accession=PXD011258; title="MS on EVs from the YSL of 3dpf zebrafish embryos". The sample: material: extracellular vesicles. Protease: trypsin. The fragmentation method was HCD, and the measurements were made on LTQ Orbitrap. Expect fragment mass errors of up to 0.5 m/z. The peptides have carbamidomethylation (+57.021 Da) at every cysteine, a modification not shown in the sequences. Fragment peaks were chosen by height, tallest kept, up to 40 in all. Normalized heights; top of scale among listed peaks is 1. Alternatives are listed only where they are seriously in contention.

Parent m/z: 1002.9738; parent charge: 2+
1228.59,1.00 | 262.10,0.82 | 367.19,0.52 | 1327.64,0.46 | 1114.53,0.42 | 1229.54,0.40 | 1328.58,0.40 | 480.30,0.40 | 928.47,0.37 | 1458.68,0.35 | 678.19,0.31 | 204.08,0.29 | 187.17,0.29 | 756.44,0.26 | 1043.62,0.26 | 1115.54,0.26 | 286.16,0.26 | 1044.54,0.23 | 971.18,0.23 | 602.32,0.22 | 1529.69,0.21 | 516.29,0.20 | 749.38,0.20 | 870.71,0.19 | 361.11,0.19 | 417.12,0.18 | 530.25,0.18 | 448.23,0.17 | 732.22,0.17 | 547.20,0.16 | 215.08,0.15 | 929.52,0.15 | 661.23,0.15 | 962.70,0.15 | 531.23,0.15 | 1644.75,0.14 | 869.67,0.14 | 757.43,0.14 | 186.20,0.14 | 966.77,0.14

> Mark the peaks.
186.20 [y2-H2O] | 187.17 [y2-NH3] | 204.08 [y2] | 262.10 [b2] | 361.11 [b3] | 367.19 [y3] | 448.23 [a4] | 480.30 [y4] | 530.25 [b5-NH3] | 547.20 [b5] | 661.23 [b6-NH3] | 678.19 [b6] | 749.38 [a7] | 756.44 [y6] | 757.43 [y6 iso1] | 928.47 [y8] | 929.52 [y8 iso1] | 1043.62 [y9] | 1114.53 [y10] | 1115.54 [y10 iso1] | 1228.59 [y11] | 1229.54 [y11 iso1] | 1327.64 [y12] | 1328.58 [y12 iso1] | 1458.68 [y13] | 1529.69 [y14] | 1644.75 [y15]

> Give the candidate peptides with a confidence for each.
FNVDAMVNADGDLYLYGK
Conf.: secure

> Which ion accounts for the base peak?
At m/z 1228.59: y11, corresponding to the last 11 residues (NADGDLYLYGK), charge 1+.

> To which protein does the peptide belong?
Apolipoprotein Bb, tandem duplicate 1 isoform X1 (apobb.1, A0A8M2B7H0), residues 1791 to 1808.

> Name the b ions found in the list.
b2, b3, b5 and b6.